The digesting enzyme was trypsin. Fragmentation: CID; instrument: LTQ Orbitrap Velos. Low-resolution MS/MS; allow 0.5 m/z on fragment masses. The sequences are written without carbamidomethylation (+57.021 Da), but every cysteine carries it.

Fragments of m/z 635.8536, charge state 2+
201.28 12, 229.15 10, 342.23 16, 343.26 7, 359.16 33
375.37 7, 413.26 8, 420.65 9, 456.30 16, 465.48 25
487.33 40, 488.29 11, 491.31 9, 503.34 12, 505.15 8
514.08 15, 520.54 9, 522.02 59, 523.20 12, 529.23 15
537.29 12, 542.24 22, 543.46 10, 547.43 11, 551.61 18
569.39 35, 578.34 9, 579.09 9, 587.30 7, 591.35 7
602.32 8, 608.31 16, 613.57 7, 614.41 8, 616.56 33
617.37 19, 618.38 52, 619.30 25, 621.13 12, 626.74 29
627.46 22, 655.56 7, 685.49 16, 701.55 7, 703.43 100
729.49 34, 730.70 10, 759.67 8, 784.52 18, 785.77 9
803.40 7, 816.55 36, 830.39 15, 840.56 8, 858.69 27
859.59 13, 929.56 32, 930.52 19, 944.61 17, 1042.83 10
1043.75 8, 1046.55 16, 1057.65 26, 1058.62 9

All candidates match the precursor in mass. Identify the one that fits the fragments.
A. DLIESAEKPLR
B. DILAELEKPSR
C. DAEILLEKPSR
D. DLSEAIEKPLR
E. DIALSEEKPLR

B, that is, DILAELEKPSR. b and y ions matched in the spectrum: 7 for A, 18 for B, 10 for C, 4 for D and 6 for E.

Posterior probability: 99%
Explained peaks: 201.28 -> a2, 229.15 -> b2, 342.23 -> b3, 359.16 -> y3, 413.26 -> b4, 465.48 -> y8 2+, 487.33 -> y4, 488.29 -> y4 iso1, 522.02 -> y9 2+, 542.24 -> b5, 616.56 -> y5, 655.56 -> b6, 729.49 -> y6, 784.52 -> b7, 840.56 -> y7-H2O, 858.69 -> y7, 859.59 -> y7 iso1, 929.56 -> y8, 930.52 -> y8 iso1, 1042.83 -> y9, 1043.75 -> y9 iso1